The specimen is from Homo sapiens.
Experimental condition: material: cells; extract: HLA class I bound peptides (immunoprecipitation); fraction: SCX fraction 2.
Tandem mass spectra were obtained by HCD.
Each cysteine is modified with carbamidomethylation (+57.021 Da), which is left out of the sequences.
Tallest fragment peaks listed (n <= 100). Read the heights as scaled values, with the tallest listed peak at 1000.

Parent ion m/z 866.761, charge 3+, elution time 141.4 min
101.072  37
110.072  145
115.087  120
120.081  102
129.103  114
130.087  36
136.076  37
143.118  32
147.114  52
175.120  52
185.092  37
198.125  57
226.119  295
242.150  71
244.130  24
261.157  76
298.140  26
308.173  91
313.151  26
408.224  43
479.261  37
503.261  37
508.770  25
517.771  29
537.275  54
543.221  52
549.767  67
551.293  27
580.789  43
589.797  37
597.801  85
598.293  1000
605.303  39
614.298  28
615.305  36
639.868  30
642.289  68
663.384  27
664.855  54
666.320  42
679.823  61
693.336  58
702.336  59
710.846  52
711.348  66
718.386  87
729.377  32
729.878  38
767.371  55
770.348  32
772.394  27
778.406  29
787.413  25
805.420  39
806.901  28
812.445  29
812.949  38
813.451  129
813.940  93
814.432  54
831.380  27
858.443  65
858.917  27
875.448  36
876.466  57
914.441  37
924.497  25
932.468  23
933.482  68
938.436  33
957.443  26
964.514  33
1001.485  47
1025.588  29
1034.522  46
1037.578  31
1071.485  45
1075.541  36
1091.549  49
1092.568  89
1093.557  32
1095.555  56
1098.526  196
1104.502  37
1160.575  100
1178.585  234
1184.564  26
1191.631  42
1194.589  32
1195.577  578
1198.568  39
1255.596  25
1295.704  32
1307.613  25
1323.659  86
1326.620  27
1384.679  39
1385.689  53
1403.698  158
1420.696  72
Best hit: LGHPEALSAGTGSPQPPSFTYAQQ(deam)R
Confidence: 55%
Alternative assignments: LGHPEALSAGTGSPQPPSFTYAQ(deam)QR (confidence 45%)
Too few site-determining ions to place the modification firmly.
Protein match: Zyxin (ZYX, Q15942)
Explained peaks (first sequence):
  175.120 y1 +R
  503.261 y4 +AQQ(deam)
  666.320 y5 +Y
  767.371 y6 +T
  914.441 y7 +F
  1001.485 y8 +S
  1098.526 y9 +P
  549.767 y9++
  1195.577 y10 +P
  598.293 y10++
  1420.696 y12 +PQ
  710.846 y12++
  308.173 b3 +LGH
  605.303 b6 +PEA
  718.386 b7 +L
  805.420 b8 +S
  876.466 b9 +A
  933.482 b10 +G
  1034.522 b11 +T
  517.771 b11++
  1091.549 b12 +G
  1178.585 b13 +S
  589.797 b13++
  1403.698 b15 +PQ
  787.413 b8-H2O
  858.443 b9-H2O
  508.770 b11-H2O++
  537.275 b12-H2O++
  1160.575 b13-H2O
  580.789 b13-H2O++
  1385.689 b15-H2O
  693.336 b15-H2O++
  143.118 a2
  185.092 SP internal
  198.125 PQ-CO internal
  226.119 PQ internal
  298.140 PEA internal
  313.151 SPQ internal
  101.072 imm. Q
  110.072 imm. H
  120.081 imm. F
  136.076 imm. Y
  711.348 y12++ isotope